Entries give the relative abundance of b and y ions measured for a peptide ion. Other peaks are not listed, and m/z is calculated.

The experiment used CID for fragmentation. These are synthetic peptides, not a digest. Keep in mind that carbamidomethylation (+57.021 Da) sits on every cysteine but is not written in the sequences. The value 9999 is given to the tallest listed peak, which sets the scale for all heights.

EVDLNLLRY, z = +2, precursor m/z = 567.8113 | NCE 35
182.081;2807 y(1)
229.118;1065 b(2)
338.182;9999 y(2)
339.700;21 y(5)(2+)
344.145;595 b(3)
396.242;226 y(6)(2+)
451.266;8173 y(3)
453.756;1075 y(7)(2+)
457.229;961 b(4)
477.274;9906 b(8)(2+)
503.290;108 y(8)(2+)
564.350;706 y(4)
678.393;6215 y(5)
684.356;1282 b(6)
791.477;847 y(6)
797.440;908 b(7)
906.504;3708 y(7)
953.541;3933 b(8)
1005.573;90 y(8)

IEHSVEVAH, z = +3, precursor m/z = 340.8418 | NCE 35
114.061;34 y(2)(2+)
156.077;1769 y(1)
163.595;143 y(3)(2+)
190.600;69 b(3)(2+)
227.114;900 y(2)
228.116;272 y(4)(2+)
234.116;254 b(4)(2+)
243.134;244 b(2)
277.650;311 y(5)(2+)
283.650;990 b(5)(2+)
321.166;611 y(6)(2+)
326.182;3435 y(3)
348.172;282 b(6)(2+)
380.193;1427 b(3)
389.696;1416 y(7)(2+)
397.706;124 b(7)(2+)
433.224;152 b(8)(2+)
454.217;9999 y(8)(2+)
455.225;5952 y(4)
467.225;623 b(4)
554.293;260 y(5)
566.293;413 b(5)
641.325;490 y(6)
695.336;212 b(6)
794.404;21 b(7)

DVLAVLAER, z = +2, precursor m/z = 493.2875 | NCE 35
175.119;792 y(1)
215.103;4174 b(2)
294.179;21 y(5)(2+)
304.162;3972 y(2)
328.187;4780 b(3)
375.199;7519 y(3)
386.240;3427 y(7)(2+)
399.224;8827 b(4)
488.283;6430 y(4)
498.292;903 b(5)
587.351;8896 y(5)
611.376;6752 b(6)
658.388;7865 y(6)
682.413;4069 b(7)
771.472;9999 y(7)
811.456;1056 b(8)
870.541;2 y(8)

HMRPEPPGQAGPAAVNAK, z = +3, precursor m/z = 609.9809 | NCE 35
213.108;4 b(3)(2+)
216.134;11 y(4)(2+)
218.150;142 y(2)
261.634;54 b(4)(2+)
269.107;672 b(2)
287.171;24 y(6)(2+)
326.155;536 b(5)(2+)
332.193;518 y(3)
335.698;1937 y(7)(2+)
364.208;354 y(8)(2+)
374.682;1916 b(6)(2+)
399.727;166 y(9)(2+)
423.208;799 b(7)(2+)
425.208;924 b(3)
431.261;665 y(4)
451.719;985 b(8)(2+)
463.756;125 y(10)(2+)
492.267;72 y(11)(2+)
502.298;2571 y(5)
515.748;8998 b(9)(2+)
522.261;105 b(4)
540.793;635 y(12)(2+)
551.267;9999 b(10)(2+)
573.336;1056 y(6)
579.777;8427 b(11)(2+)
589.320;7548 y(13)(2+)
628.304;226 b(12)(2+)
651.303;4062 b(5)
663.822;925 b(13)(2+)
670.388;5527 y(7)
699.341;1776 b(14)(2+)
702.367;1121 y(15)(2+)
727.410;7070 y(8)
748.875;1525 b(15)(2+)
798.447;4738 y(9)
805.896;1176 b(16)(2+)
845.938;3420 y(17)(2+)
902.430;1101 b(8)
926.505;317 y(10)
983.527;798 y(11)
1030.489;828 b(9)
1080.580;428 y(12)
1101.526;570 b(10)
1158.547;623 b(11)
1177.632;201 y(13)
1306.675;12 y(14)
1326.637;7 b(13)
1403.728;5 y(15)

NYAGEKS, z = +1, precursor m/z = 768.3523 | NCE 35
234.145;640 y(2)
278.114;2420 b(2)
349.151;4004 b(3)
363.187;656 y(3)
406.172;1477 b(4)
420.209;3796 y(4)
491.246;6313 y(5)
535.215;9999 b(5)
654.309;2798 y(6)
663.310;2978 b(6)

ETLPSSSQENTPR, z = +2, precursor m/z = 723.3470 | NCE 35
231.098;27 b(2)
272.172;761 y(2)
344.182;210 b(3)
373.219;351 y(3)
416.201;8 y(7)(2+)
441.234;11 b(4)
459.717;7 y(8)(2+)
487.262;419 y(4)
503.233;20 y(9)(2+)
528.266;32 b(5)
551.760;9999 y(10)(2+)
608.302;2064 y(11)(2+)
615.298;116 b(6)
616.305;533 y(5)
658.826;28 y(12)(2+)
702.330;62 b(7)
744.363;349 y(6)
830.389;98 b(8)
831.396;831 y(7)
918.428;706 y(8)
959.432;76 b(9)
1005.460;298 y(9)
1073.475;134 b(10)
1102.512;3537 y(10)
1174.522;280 b(11)
1215.596;100 y(11)
1271.575;5 b(12)

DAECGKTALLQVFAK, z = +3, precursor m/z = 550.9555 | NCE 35
183.113;287 y(3)(2+)
187.071;1085 b(2)
218.150;1510 y(2)
296.676;539 y(5)(2+)
316.114;889 b(3)
331.134;241 b(6)(2+)
353.218;2010 y(6)(2+)
365.218;3200 y(3)
381.658;553 b(7)(2+)
409.760;1391 y(7)(2+)
417.177;1523 b(8)(2+)
445.279;879 y(8)(2+)
464.287;4582 y(4)
473.719;5278 b(9)(2+)
476.145;1182 b(4)
495.803;930 y(9)(2+)
530.261;6298 b(10)(2+)
533.166;9999 b(5)
588.361;2409 y(11)(2+)
592.345;7153 y(5)
594.290;2272 b(11)(2+)
643.824;7197 b(12)(2+)
661.261;1662 b(6)
668.376;2715 y(12)(2+)
705.429;5317 y(6)
717.358;7123 b(13)(2+)
732.898;3769 y(13)(2+)
752.877;2412 b(14)(2+)
762.309;1568 b(7)
768.416;407 y(14)(2+)
818.513;2300 y(7)
833.346;1920 b(8)
889.551;384 y(8)
946.430;2351 b(9)
990.598;38 y(9)
1059.514;469 b(10)
1118.693;6 y(10)
1286.641;12 b(12)

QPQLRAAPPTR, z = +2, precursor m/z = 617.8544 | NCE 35
175.119;978 y(1)
226.119;1888 b(2)
271.158;1010 y(5)(2+)
276.167;2223 y(2)
312.185;1086 b(5)(2+)
347.703;2483 b(6)(2+)
354.177;340 b(3)
373.219;914 y(3)
383.222;281 b(7)(2+)
441.269;767 y(8)(2+)
467.261;556 b(4)
470.272;9008 y(4)
480.275;1238 b(9)(2+)
505.299;4099 y(9)(2+)
530.799;3730 b(10)(2+)
541.309;4030 y(5)
553.825;4008 y(10)(2+)
612.346;3794 y(6)
694.399;880 b(6)
765.437;2700 b(7)
768.448;763 y(7)
862.489;742 b(8)
881.532;383 y(8)
959.542;1118 b(9)
1009.590;798 y(9)
1060.590;9999 b(10)
1106.643;2303 y(10)

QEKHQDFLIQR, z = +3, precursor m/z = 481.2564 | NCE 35
175.119;859 y(1)
208.634;408 y(3)(2+)
258.108;569 b(2)
262.135;296 b(4)(2+)
265.176;500 y(4)(2+)
303.178;3213 y(2)
326.164;861 b(5)(2+)
338.711;1097 y(5)(2+)
383.678;2401 b(6)(2+)
386.203;176 b(3)
396.224;278 y(6)(2+)
416.262;9540 y(3)
457.212;1352 b(7)(2+)
460.253;4357 y(7)(2+)
513.754;2149 b(8)(2+)
523.262;494 b(4)
528.783;3308 y(8)(2+)
529.346;9106 y(4)
570.296;596 b(9)(2+)
592.830;3816 y(9)(2+)
634.325;643 b(10)(2+)
651.321;154 b(5)
657.352;610 y(10)(2+)
676.414;9999 y(5)
766.348;122 b(6)
791.441;3105 y(6)
919.500;274 y(7)
1026.500;42 b(8)

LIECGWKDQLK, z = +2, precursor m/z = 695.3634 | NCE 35
227.175;999 b(2)
260.197;568 y(2)
316.192;38 y(5)(2+)
356.218;561 b(3)
388.255;1542 y(3)
409.232;114 y(6)(2+)
437.743;140 y(7)(2+)
444.226;97 b(7)(2+)
503.282;2802 y(4)
516.249;304 b(4)
517.758;4975 y(8)(2+)
565.769;272 b(9)(2+)
573.270;7734 b(5)
582.279;9999 y(9)(2+)
622.311;131 b(10)(2+)
631.377;3125 y(5)
638.821;4602 y(10)(2+)
759.349;1753 b(6)
817.457;1649 y(6)
874.478;4689 y(7)
887.444;662 b(7)
1002.471;4682 b(8)
1034.509;5068 y(8)
1130.530;1961 b(9)
1163.551;5200 y(9)
1243.614;3071 b(10)
1276.635;105 y(10)

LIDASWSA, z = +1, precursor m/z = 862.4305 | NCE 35
342.202;473 b(3)
363.166;345 y(3)
413.239;955 b(4)
450.198;546 y(4)
500.271;2629 b(5)
521.235;456 y(5)
636.262;1188 y(6)
686.351;9999 b(6)
749.346;139 y(7)
773.383;6962 b(7)

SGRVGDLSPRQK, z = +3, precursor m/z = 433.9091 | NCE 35
138.089;16 y(2)(2+)
145.061;14 b(2)
147.113;106 y(1)
151.085;2 b(3)(2+)
200.619;27 b(4)(2+)
216.140;28 y(3)(2+)
229.130;17 b(5)(2+)
264.666;2405 y(4)(2+)
275.171;41 y(2)
286.643;193 b(6)(2+)
301.162;148 b(3)
308.182;1203 y(5)(2+)
343.185;369 b(7)(2+)
364.724;8861 y(6)(2+)
386.701;956 b(8)(2+)
400.230;508 b(4)
422.238;797 y(7)(2+)
450.749;83 y(8)(2+)
457.252;105 b(5)
500.283;190 y(9)(2+)
513.278;445 b(10)(2+)
528.325;5458 y(4)
572.279;9999 b(6)
577.307;1175 b(11)(2+)
578.333;187 y(10)(2+)
606.844;46 y(11)(2+)
615.357;1045 y(5)
685.363;1221 b(7)
728.441;38 y(6)
772.395;437 b(8)
869.448;5 b(9)
900.490;2 y(8)
1025.549;7 b(10)

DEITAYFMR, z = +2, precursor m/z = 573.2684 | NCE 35
175.119;119 y(1)
245.077;3442 b(2)
306.159;805 y(2)
308.649;25 y(4)(2+)
344.168;29 y(5)(2+)
358.161;2466 b(3)
394.692;23 y(6)(2+)
451.234;1222 y(7)(2+)
453.228;2365 y(3)
459.209;1770 b(4)
515.755;80 y(8)(2+)
530.246;1244 b(5)
616.291;4753 y(4)
687.328;3237 y(5)
693.309;1383 b(6)
788.376;9999 y(6)
840.377;567 b(7)
901.460;3693 y(7)
971.418;457 b(8)

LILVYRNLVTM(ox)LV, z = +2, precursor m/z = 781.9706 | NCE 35
227.175;44 b(2)
231.170;287 y(2)
340.259;239 b(3)
378.206;898 y(3)
439.328;248 b(4)
479.253;3554 y(4)
481.279;44 y(8)(2+)
493.313;74 b(8)(2+)
542.847;303 b(9)(2+)
562.810;23 y(9)(2+)
578.322;1083 y(5)
593.371;397 b(10)(2+)
602.391;169 b(5)
612.344;111 y(10)(2+)
666.889;7480 b(11)(2+)
668.886;669 y(11)(2+)
691.406;621 y(6)
723.431;6293 b(12)(2+)
758.492;1276 b(6)
805.449;421 y(7)
872.535;349 b(7)
961.550;445 y(8)
985.619;3029 b(8)
1084.688;9999 b(9)
1124.613;923 y(9)
1185.735;2156 b(10)
1223.682;400 y(10)
1332.771;1166 b(11)
1336.766;307 y(11)
1445.855;56 b(12)